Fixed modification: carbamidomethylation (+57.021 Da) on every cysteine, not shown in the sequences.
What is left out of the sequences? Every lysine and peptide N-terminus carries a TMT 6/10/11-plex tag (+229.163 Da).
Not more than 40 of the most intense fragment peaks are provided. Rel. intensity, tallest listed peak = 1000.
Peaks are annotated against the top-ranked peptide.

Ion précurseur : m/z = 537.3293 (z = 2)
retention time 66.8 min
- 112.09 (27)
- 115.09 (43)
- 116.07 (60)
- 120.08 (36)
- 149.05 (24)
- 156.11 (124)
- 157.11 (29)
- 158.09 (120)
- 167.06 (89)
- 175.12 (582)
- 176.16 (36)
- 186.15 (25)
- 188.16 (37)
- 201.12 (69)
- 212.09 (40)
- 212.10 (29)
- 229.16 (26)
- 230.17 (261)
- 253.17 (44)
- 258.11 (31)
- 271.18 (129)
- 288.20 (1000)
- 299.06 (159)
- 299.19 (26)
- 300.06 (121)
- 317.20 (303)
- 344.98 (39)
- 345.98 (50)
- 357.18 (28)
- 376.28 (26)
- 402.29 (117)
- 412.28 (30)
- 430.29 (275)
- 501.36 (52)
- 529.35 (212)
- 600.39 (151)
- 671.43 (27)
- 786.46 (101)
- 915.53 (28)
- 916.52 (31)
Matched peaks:
mz,ion
175.12,y1
288.20,y2
317.20,b1
430.29,b2
529.35,b3
600.39,b4
671.43,b5
786.46,b6
157.11,y1-H2O
158.09,y1-NH3
271.18,y2-NH3
412.28,b2-H2O
402.29,a2
501.36,a3
258.11,int AAD
357.18,int VAAD
112.09,R-NH3 immonium
230.17,intact tag
First choice: SIVAADIR
Estimated probability: 99%
Alternatives: nothing close
PTMs: only the fixed ones; Molecular formula: C44[13C]4H85N12[15N]O14; Monoisotopic mass: 1072.6443 Da; Precursor mass error: -0.3 ppm; Bonds covered: 7 of 7; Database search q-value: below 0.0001; Species: Drosophila melanogaster; Order taken from the database: none

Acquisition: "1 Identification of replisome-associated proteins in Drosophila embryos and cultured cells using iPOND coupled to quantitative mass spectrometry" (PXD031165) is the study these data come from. Species: Drosophila melanogaster. Experimental condition: material: whole embryos; time: 3-5 h after egg laying (post-MZT); extract: iPOND streptavidin pull-down of EdU-labelled nascent chromatin; multiplexed conditions: EdU pulse and thymidine chase replicates. Digested with trypsin. How were the ions fragmented? By HCD.